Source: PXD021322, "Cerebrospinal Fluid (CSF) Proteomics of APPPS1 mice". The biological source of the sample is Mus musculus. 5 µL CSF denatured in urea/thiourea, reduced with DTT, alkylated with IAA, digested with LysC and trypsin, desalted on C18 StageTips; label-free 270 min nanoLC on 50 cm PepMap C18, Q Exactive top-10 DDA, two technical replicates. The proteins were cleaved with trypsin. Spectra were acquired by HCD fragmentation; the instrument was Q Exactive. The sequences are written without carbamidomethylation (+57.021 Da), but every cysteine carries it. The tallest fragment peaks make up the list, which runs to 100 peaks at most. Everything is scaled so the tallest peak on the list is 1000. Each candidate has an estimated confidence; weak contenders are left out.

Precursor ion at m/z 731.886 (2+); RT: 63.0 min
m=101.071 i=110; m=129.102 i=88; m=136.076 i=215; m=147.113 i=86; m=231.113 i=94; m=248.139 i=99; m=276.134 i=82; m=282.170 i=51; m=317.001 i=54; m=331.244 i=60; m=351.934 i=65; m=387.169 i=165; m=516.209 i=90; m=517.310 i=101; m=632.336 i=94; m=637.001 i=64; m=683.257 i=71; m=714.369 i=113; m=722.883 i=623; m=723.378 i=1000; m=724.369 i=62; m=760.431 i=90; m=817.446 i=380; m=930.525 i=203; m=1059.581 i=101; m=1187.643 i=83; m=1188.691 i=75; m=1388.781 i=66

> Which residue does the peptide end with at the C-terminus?
R (arginine).

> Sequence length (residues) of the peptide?
Residue count: 12.

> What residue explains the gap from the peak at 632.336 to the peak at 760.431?
Delta = 128.095; match: lysine (K) (residue mass 128.095).

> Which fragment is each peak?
{"y4": 517.310, "y5": 632.336, "y6": 760.431, "y7": 817.446, "y9": 1059.581, "y10": 1187.643, "b2": 276.134, "b3-NH3": 387.169, "b4-NH3": 516.209, "a1": 101.071, "a2": 248.139, "precursor-H2O^2": 722.883, "precursor-NH3^2": 723.378}

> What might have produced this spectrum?
QFQELGKDTLQR - 0.99

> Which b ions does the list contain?
b2.

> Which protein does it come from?
Afamin (Afm, O89020), residues 418 to 429.

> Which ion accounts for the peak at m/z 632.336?
m/z 632.336: y5, the last 5 residues (DTLQR), charge 1+.